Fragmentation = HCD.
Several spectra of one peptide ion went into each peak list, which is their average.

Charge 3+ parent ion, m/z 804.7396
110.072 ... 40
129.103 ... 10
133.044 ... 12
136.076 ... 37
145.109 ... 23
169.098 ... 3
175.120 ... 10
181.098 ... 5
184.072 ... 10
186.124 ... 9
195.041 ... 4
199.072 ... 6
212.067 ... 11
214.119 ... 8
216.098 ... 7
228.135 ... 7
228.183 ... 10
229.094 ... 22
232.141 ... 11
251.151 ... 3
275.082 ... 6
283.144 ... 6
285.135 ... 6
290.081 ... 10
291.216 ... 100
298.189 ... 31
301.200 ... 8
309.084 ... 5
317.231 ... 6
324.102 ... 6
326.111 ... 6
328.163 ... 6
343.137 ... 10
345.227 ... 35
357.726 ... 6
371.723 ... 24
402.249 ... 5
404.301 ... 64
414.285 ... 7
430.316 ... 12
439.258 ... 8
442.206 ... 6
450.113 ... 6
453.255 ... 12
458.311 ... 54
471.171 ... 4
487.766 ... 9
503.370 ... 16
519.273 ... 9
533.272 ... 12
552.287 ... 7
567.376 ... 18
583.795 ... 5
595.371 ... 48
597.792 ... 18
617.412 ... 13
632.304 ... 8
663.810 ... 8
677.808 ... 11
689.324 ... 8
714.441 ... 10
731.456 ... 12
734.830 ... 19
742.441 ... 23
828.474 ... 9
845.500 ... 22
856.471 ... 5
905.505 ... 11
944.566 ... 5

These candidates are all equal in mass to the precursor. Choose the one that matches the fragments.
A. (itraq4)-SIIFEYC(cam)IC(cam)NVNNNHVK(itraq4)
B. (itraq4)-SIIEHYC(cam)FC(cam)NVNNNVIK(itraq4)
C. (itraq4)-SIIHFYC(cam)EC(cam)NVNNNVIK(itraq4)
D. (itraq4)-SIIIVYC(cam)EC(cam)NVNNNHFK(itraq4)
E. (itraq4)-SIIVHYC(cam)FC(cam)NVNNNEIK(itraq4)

C, peptide (itraq4)-SIIHFYC(cam)EC(cam)NVNNNVIK(itraq4).

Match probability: 0.99
Matched peaks: 110.07 imm. H | 133.04 imm. C(cam) | 136.08 imm. Y | 145.11 intact tag | 186.12 NV-CO internal | 214.12 NV internal | 229.09 NN internal | 232.14 b1 | 251.15 IH internal | 275.08 C(cam)N internal | 285.14 HF internal | 290.08 C(cam)E internal | 291.22 y1 | 298.19 b4++ | 317.23 a2 | 324.10 YC(cam) internal | 328.16 NVN internal | 343.14 NNN internal | 345.23 b2 | 371.72 b5++ | 404.30 y2 | 430.32 a3 | 442.21 NVNN internal | 450.11 C(cam)EC(cam) internal | 453.26 b6++ | 458.31 b3 | 471.17 FYC(cam) internal | 503.37 y3 | 533.27 b7++ | 567.38 a4 | 595.37 b4 | 597.79 b8++ | 617.41 y4 | 677.81 b9++ | 714.44 a5 | 731.46 y5 | 734.83 b10++ | 742.44 b5 | 828.47 y6-NH3 | 845.50 y6 | 905.51 b6 | 944.57 y7